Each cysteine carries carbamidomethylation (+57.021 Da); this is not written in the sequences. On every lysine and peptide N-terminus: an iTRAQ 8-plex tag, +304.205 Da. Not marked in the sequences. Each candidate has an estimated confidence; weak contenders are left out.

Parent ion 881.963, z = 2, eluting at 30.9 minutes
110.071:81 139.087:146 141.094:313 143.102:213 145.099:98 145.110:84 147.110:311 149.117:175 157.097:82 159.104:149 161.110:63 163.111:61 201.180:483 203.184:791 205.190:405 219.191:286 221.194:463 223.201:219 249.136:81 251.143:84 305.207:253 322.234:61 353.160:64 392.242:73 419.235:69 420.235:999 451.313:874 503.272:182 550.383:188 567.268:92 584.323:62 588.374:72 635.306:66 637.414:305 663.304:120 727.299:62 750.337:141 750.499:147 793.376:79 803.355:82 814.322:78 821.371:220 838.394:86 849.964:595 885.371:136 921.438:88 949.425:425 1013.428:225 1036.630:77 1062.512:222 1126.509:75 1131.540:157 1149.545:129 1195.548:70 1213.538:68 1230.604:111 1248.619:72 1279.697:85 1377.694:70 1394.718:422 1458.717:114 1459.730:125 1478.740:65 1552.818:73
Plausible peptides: {"DM(ox)CSAQLSVK": "99%"}
Modified residues: oxidation on M2
Molecular formula: C59[13C]14H127N19[15N]2O24S2
Matched intensity: 45%
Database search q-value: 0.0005
Neutral mass: 1761.911 Da
Fragment assignments: 420.235 b1, 451.313 y1, 849.964 p-CH4SO 2+, 949.425 b6-CH4SO, 637.414 y3, 1013.428 b6, 1062.512 b7-CH4SO, 821.371 b5-CH4SO, 550.383 y2, 503.272 b2-CH4SO, 750.499 y4, 750.337 b4-CH4SO, 885.371 b5, 1149.545 b8-CH4SO, 663.304 b3-CH4SO, 567.268 b2, 1279.697 y9-CH4SO, 814.322 b4, 1036.630 y7, 1126.509 b7, 392.242 a1, 1213.538 b8, 727.299 b3

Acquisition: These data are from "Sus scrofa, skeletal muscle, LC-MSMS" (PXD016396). The sample comes from Sus scrofa domesticus. Sample details: run type: fraction series; strain: Duroc x Landrace x Large White crossbred; material: longissimus dorsi skeletal muscle; multiplexed diets: control (1.31% lysine), lysine deficiency (0.83% lysine), lysine rescue, pooled reference; fraction: 10. The peptides come from proteins digested with trypsin. Precursors were fragmented using HCD; instrument: Orbitrap Fusion.